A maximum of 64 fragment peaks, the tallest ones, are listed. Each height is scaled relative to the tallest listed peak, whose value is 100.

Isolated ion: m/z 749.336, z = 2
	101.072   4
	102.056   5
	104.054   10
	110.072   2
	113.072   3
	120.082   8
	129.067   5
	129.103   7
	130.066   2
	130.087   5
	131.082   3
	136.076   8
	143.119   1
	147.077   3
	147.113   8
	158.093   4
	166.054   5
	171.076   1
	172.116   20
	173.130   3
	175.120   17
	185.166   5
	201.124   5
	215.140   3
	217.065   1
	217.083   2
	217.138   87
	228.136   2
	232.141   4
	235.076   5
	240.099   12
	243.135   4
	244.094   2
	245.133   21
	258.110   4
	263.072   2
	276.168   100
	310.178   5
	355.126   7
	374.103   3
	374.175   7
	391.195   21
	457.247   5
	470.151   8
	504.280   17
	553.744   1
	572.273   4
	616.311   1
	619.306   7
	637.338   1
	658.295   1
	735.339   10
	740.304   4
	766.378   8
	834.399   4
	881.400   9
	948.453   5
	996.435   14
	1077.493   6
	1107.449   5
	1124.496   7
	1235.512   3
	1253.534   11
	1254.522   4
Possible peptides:
1. MIEQDDFDIN(deam)TR, probability 99%
Intensity explained: 69%
Backbone bonds with an ion: 10 of 11
Source protein: Bifunctional UDP-N-acetylglucosamine 2-epimerase/N-acetylmannosamine kinase (GNE, Q9Y223)
Order not shown by the fragments: M1-I2
Peak labels: 101.07 is imm. Q | 102.06 is imm. E | 104.05 is imm. M | 120.08 is imm. F | 158.09 is y1-NH3 | 175.12 is y1 | 215.14 is internal IE-CO | 217.08 is internal N(deam)T | 217.14 is a2 | 240.10 is internal EQ-H2O | 243.14 is internal IE | 244.09 is internal QD | 245.13 is b2 | 258.11 is internal EQ | 276.17 is y2 | 374.18 is b3 | 391.20 is y3 | 504.28 is y4 | 553.74 is y9-H2O 2+ | 619.31 is y5 | 766.38 is y6 | 881.40 is y7 | 996.44 is y8 | 1124.50 is y9 | 1235.51 is y10-H2O | 1253.53 is y10

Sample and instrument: The sample comes from Homo sapiens. Recorded for this sample: method: Q Exactive, LC-MS/MS. Proteins were subjected to digestion with trypsin. The spectra were recorded with HCD fragmentation.